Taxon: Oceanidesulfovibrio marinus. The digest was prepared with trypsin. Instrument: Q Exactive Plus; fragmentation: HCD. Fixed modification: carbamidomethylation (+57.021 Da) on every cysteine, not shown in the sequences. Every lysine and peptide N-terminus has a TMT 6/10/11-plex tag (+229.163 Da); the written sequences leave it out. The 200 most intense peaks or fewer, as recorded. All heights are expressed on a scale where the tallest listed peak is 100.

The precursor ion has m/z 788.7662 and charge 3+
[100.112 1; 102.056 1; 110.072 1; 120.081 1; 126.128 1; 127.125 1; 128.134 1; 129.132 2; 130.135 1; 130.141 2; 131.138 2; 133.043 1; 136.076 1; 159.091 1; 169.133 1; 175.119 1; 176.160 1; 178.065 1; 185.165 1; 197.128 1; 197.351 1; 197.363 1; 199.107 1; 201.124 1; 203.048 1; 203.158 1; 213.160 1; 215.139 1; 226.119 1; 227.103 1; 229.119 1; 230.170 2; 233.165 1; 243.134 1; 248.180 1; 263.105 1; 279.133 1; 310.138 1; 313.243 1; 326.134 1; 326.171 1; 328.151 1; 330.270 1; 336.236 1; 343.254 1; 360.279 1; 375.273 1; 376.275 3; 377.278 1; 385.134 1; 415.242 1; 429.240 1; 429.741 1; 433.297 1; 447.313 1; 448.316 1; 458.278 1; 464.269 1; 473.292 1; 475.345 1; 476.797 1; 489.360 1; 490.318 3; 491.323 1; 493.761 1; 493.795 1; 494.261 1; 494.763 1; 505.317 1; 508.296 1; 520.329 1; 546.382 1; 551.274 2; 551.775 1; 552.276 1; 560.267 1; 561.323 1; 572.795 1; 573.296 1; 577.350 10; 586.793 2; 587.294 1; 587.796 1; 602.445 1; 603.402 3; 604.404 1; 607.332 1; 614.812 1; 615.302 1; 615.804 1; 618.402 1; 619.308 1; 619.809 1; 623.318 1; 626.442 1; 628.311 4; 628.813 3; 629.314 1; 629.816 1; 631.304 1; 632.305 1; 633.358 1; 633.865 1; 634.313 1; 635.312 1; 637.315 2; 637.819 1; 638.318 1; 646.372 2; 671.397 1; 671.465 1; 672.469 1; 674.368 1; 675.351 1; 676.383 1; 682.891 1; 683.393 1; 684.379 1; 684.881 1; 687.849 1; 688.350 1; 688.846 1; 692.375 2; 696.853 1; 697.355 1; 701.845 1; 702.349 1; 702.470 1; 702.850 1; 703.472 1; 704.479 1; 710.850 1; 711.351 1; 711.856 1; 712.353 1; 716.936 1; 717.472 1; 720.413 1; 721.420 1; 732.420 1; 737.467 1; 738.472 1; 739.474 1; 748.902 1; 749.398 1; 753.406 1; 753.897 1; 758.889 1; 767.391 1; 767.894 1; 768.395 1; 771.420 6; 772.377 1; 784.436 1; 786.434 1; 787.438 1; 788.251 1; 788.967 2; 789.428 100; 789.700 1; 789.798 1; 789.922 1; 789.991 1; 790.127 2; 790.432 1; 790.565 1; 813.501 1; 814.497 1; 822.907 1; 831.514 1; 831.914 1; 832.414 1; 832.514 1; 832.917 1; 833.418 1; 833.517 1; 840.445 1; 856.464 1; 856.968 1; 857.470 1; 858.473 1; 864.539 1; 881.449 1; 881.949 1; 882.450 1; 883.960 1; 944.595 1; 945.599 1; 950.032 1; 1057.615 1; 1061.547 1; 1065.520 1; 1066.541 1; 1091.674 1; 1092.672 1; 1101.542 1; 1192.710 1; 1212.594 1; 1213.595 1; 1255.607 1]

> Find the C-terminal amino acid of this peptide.
K, that is, lysine.

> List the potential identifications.
FETLHEDATFLEVLNK
Certainty: confident

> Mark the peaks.
b9-H2O^2+ 628.311 | b9-H2O^2+ M+1 628.813 | y1 376.275 | y3 603.402 | y2 490.318 | b7^2+ 551.274 | tag ion 230.170 | reporter 129.132 | b8^2+ 586.793 | reporter 130.141 | reporter 131.138 | b9^2+ 637.315 | y4 702.470 | b7^2+ M+1 551.775 | y5 831.514 | reporter 126.128 | imm(H) 110.072 | reporter 130.135 | b8^2+ M+1 587.294 | b10-H2O^2+ 701.845 | b12^2+ M+1 832.414 | reporter 127.125 | imm(F) 120.081 | b9^2+ M+1 637.819 | b12^2+ 831.914 | b9-H2O^2+ M+2 629.314 | b10-H2O^2+ M+1 702.349 | reporter 128.134 | b4 720.413 | y3 M+1 604.404 | b10^2+ 710.850 | y6 944.595 | b6^2+ 493.761 | b5^2+ 429.240 | y5 M+1 832.514 | b11^2+ M+1 767.894 | b12^2+ M+2 832.917 | b11^2+ 767.391 | y4 M+1 703.472 | y2 M+1 491.323 | b10^2+ M+1 711.351 | y6 M+1 945.599 | b10-H2O^2+ M+2 702.850 | b6^2+ M+1 494.261 | b5^2+ M+1 429.741 | b5 857.470 | y1 M+1 377.278 | b8^2+ M+2 587.796 | b4 M+1 721.420 | b7^2+ M+2 552.276 | b10^2+ M+2 711.856 | b9^2+ M+2 638.318 | y7 1091.674 | internal TL-H2O 197.128 | b3 607.332 | y2-NH3 473.292 | b11^2+ M+2 768.395 | y8 1192.710 | y7 M+1 1092.672 | internal LE 243.134 | b13^2+ M+1 881.949 | imm(E) 102.056 | b12^2+ M+3 833.418 | b5 M+1 858.473 | b9-H2O^2+ M+3 629.816 | b6^2+ M+2 494.763 | y5-H2O 813.501 | internal VL-CO 185.165 | internal TL 215.139 | internal EV 229.119 | internal EV-CO 201.124 | b10^2+ M+3 712.353 | b7 1101.542 | y5 M+2 833.517 | internal VL 213.160 | b12-H2O^2+ 822.907 | y4 M+2 704.479 | b13^2+ M+2 882.450 | b9-H2O 1255.607 | b13^2+ 881.449

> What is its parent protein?
Chloride channel protein (E8L03_02185, A0ABX6NKL1), residues 466 to 481; number of other genes with the same peptide: 1.

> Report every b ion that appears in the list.
b3, b4, b5, b6, b7, b8, b9, b10, b11, b12 and b13.

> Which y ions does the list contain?
y1, y2, y3, y4, y5, y6, y7 and y8.